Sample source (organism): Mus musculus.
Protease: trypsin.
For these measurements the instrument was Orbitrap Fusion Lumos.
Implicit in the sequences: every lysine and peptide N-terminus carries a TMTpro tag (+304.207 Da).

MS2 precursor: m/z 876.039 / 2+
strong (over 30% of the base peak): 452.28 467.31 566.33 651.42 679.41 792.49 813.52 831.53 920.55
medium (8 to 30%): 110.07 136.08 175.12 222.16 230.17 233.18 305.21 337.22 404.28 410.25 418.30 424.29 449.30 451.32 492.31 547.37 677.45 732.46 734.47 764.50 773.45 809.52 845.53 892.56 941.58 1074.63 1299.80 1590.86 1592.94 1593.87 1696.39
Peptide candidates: {"FNIIQPGP[Oxidation]IK": "75%"}
Ion assignments: 305.21: tag ion | 424.29: a1 | 451.32: y1 | 452.28: b1 | 566.33: b2 | 651.42: a3 | 677.45: y3 | 679.41: b3 | 734.47: y4 | 764.50: a4 | 792.49: b4 | 831.53: y5 | 892.56: a5 | 920.55: b5 | 1074.63: b7 | 1299.80: y9